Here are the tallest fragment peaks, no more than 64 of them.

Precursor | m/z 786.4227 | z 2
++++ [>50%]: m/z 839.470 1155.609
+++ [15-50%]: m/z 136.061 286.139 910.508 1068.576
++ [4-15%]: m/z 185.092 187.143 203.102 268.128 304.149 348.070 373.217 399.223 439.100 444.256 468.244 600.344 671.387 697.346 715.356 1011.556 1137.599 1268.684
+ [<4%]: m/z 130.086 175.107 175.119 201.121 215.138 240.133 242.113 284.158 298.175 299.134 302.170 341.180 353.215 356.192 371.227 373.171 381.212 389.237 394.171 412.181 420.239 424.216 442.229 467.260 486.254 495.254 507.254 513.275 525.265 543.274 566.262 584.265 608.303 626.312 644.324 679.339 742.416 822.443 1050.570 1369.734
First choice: TTTLSGTAPAAGVAPTR (confidence 99%)
Precursor mass error: -0.4 ppm; Bonds covered: 13 of 16; Precursor neutral mass: 1570.831 Da
Assigned peaks: a(2) 175.11, y(1) 175.12, b(2)-H2O 185.09, int TL-CO 187.14, int LS 201.12, b(2) 203.10, int TL 215.14, int APA 240.13, int TLS-H2O 284.16, b(3)-H2O 286.14, int TLS 302.17, b(3) 304.15, int TAPA 341.18, y(3)-NH3 356.19, y(3) 373.22, b(4)-H2O 399.22, y(9)^2 420.24, y(4) 444.26, int PAAGVA 467.26, b(5)-H2O 486.25, b(6)-H2O 543.27, y(6) 600.34, b(7)-H2O 644.32, y(7) 671.39, b(8)-H2O 715.36, y(8) 742.42, y(9)-NH3 822.44, y(9) 839.47, y(10) 910.51, y(11) 1011.56, y(12)-H2O 1050.57, y(12) 1068.58, y(13)-H2O 1137.60, y(13) 1155.61, y(14) 1268.68, y(15) 1369.73

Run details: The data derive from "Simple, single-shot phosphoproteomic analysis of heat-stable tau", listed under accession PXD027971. Organisms in this study: Macaca mulatta and Rattus norvegicus. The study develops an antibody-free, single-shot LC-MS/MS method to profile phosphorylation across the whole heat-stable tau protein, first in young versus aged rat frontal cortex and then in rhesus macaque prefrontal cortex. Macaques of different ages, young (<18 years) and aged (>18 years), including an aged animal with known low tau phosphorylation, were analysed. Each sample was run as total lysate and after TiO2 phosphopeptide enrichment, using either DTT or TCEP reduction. Conditions of this sample: material: dorsolateral prefrontal cortex; time: 19.5 years of age; age group: aged, low tau phosphorylation; extract: heat-stable fraction, total lysate (unenriched). Proteins were cut into peptides with trypsin. The mass spectrometer used for acquisition was Q Exactive.